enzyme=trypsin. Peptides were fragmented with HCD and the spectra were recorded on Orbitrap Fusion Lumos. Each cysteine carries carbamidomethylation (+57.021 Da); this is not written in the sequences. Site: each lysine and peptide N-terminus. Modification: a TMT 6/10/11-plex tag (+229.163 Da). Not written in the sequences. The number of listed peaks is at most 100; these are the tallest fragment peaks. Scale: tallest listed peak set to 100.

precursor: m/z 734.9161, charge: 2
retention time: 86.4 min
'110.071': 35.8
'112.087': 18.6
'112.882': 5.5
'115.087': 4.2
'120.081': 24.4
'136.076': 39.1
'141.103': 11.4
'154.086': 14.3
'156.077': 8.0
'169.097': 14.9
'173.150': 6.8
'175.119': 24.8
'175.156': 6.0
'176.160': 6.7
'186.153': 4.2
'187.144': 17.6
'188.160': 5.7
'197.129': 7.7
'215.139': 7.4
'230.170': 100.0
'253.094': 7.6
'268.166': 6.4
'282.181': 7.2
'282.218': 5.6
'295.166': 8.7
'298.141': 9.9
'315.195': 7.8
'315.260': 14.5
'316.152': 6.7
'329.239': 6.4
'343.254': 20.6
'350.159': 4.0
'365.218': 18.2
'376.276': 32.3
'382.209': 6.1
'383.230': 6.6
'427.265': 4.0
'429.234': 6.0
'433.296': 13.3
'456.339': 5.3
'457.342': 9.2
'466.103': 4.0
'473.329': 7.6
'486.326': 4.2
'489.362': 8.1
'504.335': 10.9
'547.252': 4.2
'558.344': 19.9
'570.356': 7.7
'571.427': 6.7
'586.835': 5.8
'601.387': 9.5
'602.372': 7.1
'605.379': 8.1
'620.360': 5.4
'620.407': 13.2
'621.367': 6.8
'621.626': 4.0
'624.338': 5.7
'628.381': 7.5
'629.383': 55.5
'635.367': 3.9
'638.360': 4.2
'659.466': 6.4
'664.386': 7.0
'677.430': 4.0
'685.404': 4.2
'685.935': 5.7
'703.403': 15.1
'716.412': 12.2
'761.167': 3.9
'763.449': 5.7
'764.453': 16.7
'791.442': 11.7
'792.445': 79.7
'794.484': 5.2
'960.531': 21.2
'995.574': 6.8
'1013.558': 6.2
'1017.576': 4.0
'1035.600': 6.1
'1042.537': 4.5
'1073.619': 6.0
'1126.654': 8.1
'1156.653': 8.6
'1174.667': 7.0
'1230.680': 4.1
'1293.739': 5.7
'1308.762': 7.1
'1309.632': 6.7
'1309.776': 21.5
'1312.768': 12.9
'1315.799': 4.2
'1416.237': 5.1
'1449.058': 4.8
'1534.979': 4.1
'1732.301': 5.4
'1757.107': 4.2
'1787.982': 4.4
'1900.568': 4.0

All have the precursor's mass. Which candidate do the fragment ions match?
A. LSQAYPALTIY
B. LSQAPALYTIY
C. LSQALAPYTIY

A; LSQAYPALTIY.

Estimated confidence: 0.99
Explained peaks: 136.076 -> imm. Y, 230.170 -> cleaved tag, 282.181 -> internal PAL, 295.166 -> y2, 315.260 -> a1, 343.254 -> b1, 383.230 -> internal PALT, 558.344 -> b3, 601.387 -> a4, 629.383 -> b4, 764.453 -> a5, 792.445 -> b5, 960.531 -> b7, 1073.619 -> b8, 1156.653 -> b9-H2O, 1174.667 -> b9